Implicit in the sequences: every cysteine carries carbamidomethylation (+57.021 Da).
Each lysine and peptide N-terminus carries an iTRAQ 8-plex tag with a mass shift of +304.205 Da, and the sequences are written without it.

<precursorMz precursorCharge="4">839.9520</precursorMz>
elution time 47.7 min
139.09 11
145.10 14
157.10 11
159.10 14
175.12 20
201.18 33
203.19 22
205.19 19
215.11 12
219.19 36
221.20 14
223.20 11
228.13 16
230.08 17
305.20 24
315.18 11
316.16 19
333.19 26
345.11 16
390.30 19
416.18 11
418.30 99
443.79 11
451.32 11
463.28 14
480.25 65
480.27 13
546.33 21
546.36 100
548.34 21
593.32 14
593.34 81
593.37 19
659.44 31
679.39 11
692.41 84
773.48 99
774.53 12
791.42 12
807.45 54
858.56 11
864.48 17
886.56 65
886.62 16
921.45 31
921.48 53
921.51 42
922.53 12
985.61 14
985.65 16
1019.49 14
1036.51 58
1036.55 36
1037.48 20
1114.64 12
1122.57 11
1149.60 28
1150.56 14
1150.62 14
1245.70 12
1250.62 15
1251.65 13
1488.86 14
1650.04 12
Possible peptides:
1) LQLNLVEMKDENATLDGGDVLFTGR (confident)
Modified residues: only the fixed ones
Calculated mass: 3355.7907 Da
Mass error: -3.5 ppm
Organism: Felis catus
Neutral mass: 3355.779 Da
Matched peaks: y_1 (175.12), y_2-NH3 (215.11), LN internal (228.13), DGG internal (230.08), y_3-NH3 (316.16), y_3 (333.19), a_1 (390.30), ENAT internal (416.18), b_1 (418.30), y_4 (480.25), b_2 (546.36), y_5 (593.34), b_3 (659.44), y_6 (692.41), b_4 (773.48), KDEN internal (791.42), y_7 (807.45), b_5 (886.56), y_9 (921.48), b_6 (985.65), y_10-NH3 (1019.49), y_10 (1036.51), y_11 (1149.60), b_8 (1245.70), y_12 (1250.62)

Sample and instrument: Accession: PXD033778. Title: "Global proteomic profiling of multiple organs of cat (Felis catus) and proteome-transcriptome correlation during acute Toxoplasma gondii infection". This one is from Felis catus. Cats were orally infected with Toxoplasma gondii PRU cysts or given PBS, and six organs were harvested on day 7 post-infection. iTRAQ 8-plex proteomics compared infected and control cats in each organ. The sample: time: 7 days post-infection. Digestion protease: trypsin. MS/MS acquired on TripleTOF 5600.